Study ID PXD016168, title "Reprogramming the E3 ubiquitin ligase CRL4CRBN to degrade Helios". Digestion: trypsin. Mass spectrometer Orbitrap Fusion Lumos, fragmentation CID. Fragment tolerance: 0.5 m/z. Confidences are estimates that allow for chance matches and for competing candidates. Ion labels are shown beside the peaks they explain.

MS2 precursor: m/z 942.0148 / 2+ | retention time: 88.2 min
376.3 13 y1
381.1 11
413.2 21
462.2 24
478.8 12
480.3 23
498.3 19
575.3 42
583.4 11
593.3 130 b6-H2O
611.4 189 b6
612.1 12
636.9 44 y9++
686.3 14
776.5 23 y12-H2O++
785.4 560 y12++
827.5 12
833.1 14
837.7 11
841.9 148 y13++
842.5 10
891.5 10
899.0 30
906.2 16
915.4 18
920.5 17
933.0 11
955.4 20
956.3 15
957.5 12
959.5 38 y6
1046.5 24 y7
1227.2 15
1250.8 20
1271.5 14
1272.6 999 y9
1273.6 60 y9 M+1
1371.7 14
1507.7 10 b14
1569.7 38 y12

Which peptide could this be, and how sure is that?
1) TVLPTVPESPEEEVK[TMT6plex] - almost certain